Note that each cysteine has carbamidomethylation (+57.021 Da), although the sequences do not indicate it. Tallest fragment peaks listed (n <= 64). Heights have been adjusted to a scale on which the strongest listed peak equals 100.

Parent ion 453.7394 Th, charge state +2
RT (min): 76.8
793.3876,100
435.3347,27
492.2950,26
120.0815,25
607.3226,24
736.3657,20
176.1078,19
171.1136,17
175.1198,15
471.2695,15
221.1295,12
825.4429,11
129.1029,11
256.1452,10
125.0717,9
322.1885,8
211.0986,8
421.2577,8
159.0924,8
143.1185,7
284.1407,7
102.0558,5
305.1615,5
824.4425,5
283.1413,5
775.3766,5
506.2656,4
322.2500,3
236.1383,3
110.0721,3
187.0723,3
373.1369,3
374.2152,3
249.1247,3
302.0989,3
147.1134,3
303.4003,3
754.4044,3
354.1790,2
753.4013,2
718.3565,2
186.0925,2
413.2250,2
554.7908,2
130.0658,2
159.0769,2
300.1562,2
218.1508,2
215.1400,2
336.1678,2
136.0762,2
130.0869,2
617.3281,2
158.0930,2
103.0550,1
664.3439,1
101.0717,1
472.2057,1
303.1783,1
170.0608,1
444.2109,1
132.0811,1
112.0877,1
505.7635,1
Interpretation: IGEDAVFR
Assignment confidence: very strong, 99%
Other candidates: none close
Mods: none
Monoisotopic mass: 905.4607 Da
Error: +3.9 ppm
Share of listed intensity explained: 57%
Precursor neutral mass: 905.464 Da
Residues whose order the peaks leave open: none
Assigned peaks: 102.0558 is Imm-E, 112.0877 is Imm-R-NH3, 120.0815 is Imm-F, 143.1185 is a(2), 158.0930 is y(1)-NH3, 159.0769 is GE-CO internal, 171.1136 is b(2), 175.1198 is y(1), 187.0723 is GE internal, 300.1562 is b(3), 302.0989 is GED internal, 305.1615 is y(2)-NH3, 322.1885 is y(2), 373.1369 is GEDA internal, 421.2577 is y(3), 492.2950 is y(4), 607.3226 is y(5), 718.3565 is y(6)-H2O, 736.3657 is y(6), 775.3766 is y(7)-H2O, 793.3876 is y(7)

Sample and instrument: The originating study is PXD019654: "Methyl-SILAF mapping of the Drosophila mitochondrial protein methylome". The origin of the sample is Drosophila melanogaster. The digest was prepared with trypsin. Tandem mass spectra were obtained by HCD.